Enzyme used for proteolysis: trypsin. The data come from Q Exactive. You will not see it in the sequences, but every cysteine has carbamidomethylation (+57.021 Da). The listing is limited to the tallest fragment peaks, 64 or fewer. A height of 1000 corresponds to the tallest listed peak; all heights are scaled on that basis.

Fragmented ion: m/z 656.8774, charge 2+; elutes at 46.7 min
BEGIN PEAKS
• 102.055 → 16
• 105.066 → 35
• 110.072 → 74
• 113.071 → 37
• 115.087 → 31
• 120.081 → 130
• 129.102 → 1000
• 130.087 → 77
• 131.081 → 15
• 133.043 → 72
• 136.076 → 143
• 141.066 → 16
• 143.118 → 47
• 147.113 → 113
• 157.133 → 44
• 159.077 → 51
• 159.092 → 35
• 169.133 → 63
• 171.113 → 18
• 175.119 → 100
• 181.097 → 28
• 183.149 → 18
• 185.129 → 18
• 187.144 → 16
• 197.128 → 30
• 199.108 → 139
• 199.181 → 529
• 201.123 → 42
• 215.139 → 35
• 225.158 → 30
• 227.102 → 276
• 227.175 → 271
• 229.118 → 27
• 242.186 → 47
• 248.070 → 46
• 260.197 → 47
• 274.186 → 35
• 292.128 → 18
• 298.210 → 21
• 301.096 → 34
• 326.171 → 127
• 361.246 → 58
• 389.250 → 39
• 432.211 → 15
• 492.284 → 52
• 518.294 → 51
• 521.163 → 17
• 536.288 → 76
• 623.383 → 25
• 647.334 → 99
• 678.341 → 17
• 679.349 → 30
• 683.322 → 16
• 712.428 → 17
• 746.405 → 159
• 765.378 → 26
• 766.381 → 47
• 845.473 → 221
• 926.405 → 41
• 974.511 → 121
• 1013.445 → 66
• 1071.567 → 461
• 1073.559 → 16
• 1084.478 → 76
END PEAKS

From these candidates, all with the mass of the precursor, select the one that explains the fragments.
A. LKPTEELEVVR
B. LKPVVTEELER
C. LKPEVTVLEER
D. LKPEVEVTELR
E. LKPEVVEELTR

E, that is, LKPEVVEELTR.

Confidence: 0.99
Explained peaks:
175.119 → y1
389.250 → y3
518.294 → y4
647.334 → y5
746.405 → y6
845.473 → y7
974.511 → y8
1071.567 → y9
536.288 → y9^2+
242.186 → b2
225.158 → b2-NH3
326.171 → internal PEV
683.322 → internal PEVVEE
102.055 → E immonium
Looks chimeric with: LLASCSADMTIK, charge 2, m/z 655.33; its peaks: y1 147.113, b2 227.175, y2 260.197, b3 298.210, y3 361.246, y4 492.284, y7 765.378